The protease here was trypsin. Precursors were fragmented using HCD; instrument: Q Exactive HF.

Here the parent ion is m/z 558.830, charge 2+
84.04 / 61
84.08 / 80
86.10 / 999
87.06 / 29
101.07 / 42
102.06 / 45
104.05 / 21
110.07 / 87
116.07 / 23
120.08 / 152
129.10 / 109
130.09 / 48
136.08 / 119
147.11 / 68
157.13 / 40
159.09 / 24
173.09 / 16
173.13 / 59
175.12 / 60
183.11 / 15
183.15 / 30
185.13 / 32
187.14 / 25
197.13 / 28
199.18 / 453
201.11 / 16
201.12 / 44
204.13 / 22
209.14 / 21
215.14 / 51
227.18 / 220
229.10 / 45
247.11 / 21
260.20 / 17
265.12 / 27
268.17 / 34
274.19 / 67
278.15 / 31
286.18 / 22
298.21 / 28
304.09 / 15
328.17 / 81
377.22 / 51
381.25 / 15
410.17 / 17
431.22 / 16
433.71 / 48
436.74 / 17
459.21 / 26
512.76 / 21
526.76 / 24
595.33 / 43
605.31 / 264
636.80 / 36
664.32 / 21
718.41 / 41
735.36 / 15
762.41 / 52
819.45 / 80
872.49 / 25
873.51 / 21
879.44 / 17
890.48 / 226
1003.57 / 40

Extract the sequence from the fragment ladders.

The precursor appears at m/z 558.830 with charge 2+; its neutral mass is 1115.645 Da.

y series, read from the C-terminus, starting from water plus a proton (19.018):
y1 147.11: +128.09 = K
y2 278.15: +131.04 = M
y3 377.22: +99.07 = V
y5 605.31: +228.09 = maybe M + P, or N + N; order not shown
y7 819.45: +214.14 = maybe L/I + T; order not shown
y8 890.48: +71.03 = A
y9 1003.57: +113.09 = L/I
MH+ exceeds the last y ion by 113.08, corresponding to L/I

b ladder (N-terminus first), start = proton (1.007):
b2 227.18: +226.17 = perhaps L/I + L/I
b3 298.21: +71.03 = A

Result: LLA<gap 214.14><gap 228.09>VMK, incomplete where a mass is shown. Mass does not tell L from I, so L stands for either.

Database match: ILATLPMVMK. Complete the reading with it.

TL weighs 214.132, for the gap of 214.14.
PM weighs 228.093, for the gap of 228.09.
Whole peptide: calculated 1115.645 Da, measured 1115.645.

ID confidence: firm, 99%
Ions assigned:
  147.11 y1 +K
  278.15 y2 +M
  377.22 y3 +V
  605.31 y5 +PM
  819.45 y7 +TL
  890.48 y8 +A
  1003.57 y9 +L
  227.18 b2 +IL
  298.21 b3 +A
  129.10 y1-H2O
  130.09 y1-NH3
  436.74 y8-H2O^2
  381.25 b4-H2O
  199.18 a2
  157.13 internal-LA-CO
  173.09 internal-AT
  185.13 internal-LA
  187.14 internal-TL-CO
  197.13 internal-TL-H2O
  201.11 internal-PM-CO
  215.14 internal-TL
  229.10 internal-PM
  268.17 internal-LAT-H2O
  286.18 internal-LAT
  328.17 internal-PMV
  459.21 internal-PMVM
  84.08 K-NH3 immonium
  86.10 L/I immonium
  104.05 M immonium